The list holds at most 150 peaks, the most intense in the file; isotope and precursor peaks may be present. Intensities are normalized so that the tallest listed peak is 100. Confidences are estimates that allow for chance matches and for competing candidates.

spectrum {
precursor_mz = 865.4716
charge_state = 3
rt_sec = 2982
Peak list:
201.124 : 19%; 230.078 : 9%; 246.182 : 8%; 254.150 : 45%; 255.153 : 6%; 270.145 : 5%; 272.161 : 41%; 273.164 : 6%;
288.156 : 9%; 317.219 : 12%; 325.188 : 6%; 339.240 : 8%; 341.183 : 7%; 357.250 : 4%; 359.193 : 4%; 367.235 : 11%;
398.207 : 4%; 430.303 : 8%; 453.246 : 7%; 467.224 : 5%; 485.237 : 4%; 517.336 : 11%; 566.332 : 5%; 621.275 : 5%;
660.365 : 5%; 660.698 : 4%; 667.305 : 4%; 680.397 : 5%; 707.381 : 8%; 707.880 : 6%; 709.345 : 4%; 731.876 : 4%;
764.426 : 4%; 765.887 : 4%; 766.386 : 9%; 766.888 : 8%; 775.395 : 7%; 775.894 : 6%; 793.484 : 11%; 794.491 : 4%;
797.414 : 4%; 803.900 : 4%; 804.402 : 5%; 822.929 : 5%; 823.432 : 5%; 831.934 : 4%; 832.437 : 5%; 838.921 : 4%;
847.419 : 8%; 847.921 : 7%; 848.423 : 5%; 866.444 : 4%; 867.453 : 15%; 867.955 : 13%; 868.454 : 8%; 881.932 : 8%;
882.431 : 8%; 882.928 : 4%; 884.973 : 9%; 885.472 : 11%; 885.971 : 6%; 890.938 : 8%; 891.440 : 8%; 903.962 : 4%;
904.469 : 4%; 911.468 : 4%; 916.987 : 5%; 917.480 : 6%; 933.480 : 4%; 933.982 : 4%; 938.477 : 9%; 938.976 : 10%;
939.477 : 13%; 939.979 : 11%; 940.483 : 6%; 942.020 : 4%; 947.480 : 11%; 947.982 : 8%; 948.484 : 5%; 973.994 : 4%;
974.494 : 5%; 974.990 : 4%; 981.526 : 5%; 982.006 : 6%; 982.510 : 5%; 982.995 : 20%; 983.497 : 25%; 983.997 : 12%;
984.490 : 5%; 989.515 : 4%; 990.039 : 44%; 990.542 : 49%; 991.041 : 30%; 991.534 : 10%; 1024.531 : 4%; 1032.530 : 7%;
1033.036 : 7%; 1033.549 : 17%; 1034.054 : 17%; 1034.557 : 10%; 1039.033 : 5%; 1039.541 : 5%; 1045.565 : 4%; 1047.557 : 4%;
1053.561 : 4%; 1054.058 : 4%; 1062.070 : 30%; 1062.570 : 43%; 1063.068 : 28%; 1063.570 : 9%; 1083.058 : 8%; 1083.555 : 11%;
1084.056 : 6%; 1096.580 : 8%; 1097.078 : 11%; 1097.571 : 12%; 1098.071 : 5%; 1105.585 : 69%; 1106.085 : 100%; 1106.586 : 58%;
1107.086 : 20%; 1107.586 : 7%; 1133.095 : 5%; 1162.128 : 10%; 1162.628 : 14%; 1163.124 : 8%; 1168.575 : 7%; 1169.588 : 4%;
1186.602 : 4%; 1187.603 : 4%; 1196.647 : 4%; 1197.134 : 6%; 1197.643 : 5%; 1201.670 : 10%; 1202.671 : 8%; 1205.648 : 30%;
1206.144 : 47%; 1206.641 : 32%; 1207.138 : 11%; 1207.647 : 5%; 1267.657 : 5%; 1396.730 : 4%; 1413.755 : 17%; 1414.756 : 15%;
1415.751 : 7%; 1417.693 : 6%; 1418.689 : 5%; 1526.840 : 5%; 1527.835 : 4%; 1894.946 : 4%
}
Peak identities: 201.124 -> int IS | 246.182 -> y2+ | 254.150 -> b3-H2O+ | 255.153 -> b3-H2O+ 13C | 270.145 -> int SIS-H2O | 272.161 -> b3+ | 273.164 -> b3+ 13C | 288.156 -> int SIS | 317.219 -> y3+ | 325.188 -> int PIN | 367.235 -> b4-H2O+ | 430.303 -> y4+ | 453.246 -> int PINQ | 517.336 -> y5+ | 566.332 -> int PINQL | 621.275 -> int PDRHD | 680.397 -> y6+ | 707.381 -> y12++ | 707.880 -> y12++ 13C | 793.484 -> y7+ | 794.491 -> y7+ 13C | 884.973 -> y15++ | 885.472 -> y15++ 13C | 885.971 -> y15++ 13C2 | 981.526 -> y17-NH3++ | 990.039 -> y17++ | 990.542 -> y17++ 13C | 991.041 -> y17++ 13C2 | 991.534 -> y17++ 13C3 | 1033.549 -> y18++ | 1034.054 -> y18++ 13C | 1034.557 -> y18++ 13C2 | 1045.565 -> y9+ | 1053.561 -> y19-NH3++ | 1054.058 -> y19-NH3++ 13C | 1062.070 -> y19++ | 1062.570 -> y19++ 13C | 1063.068 -> y19++ 13C2 | 1063.570 -> y19++ 13C3 | 1083.058 -> b20++ | 1083.555 -> b20++ 13C | 1084.056 -> b20++ 13C2 | 1096.580 -> y20-H2O++ | 1097.078 -> y20-H2O++ 13C | 1097.571 -> y20-H2O++ 13C2 | 1098.071 -> y20-H2O++ 13C3 | 1105.585 -> y20++ | 1106.085 -> y20++ 13C | 1106.586 -> y20++ 13C2 | 1107.086 -> y20++ 13C3 | 1162.128 -> y21++ | 1162.628 -> y21++ 13C | 1163.124 -> y21++ 13C2 | 1196.647 -> y22-H2O++ | 1197.134 -> y22-NH3++ | 1197.643 -> y22-NH3++ 13C | 1201.670 -> y10+ | 1202.671 -> y10+ 13C | 1205.648 -> y22++ | 1206.144 -> y22++ 13C | 1206.641 -> y22++ 13C2 | 1207.138 -> y22++ 13C3 | 1396.730 -> y12-NH3+ | 1413.755 -> y12+ | 1414.756 -> y12+ 13C | 1415.751 -> y12+ 13C2 | 1526.840 -> y13+ | 1527.835 -> y13+ 13C
Proposed peptide: AISISGSPINQLPDRHDLYSLAVK
Confidence: 99%
Also possible: none close
Chemical formula: C115H188N32O36
Theoretical neutral mass: 2593.3864 Da
Backbone bonds with an ion: 17 of 23
From protein: Carboxylic ester hydrolase (LOC113509382, A0ABM3MDG1)
Organism: Galleria mellonella
Measured neutral mass: 2593.393 Da
Residues the ladder does not order: A1-I2, P8-I9, N10-Q11, P13-D14, H16-D17, V23-K24

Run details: The sample analysed here came from Galleria mellonella. Recorded for this sample: material: saliva; time: larva; medium: beeswax. The sample was digested using trypsin. Source instrument: Q Exactive HF.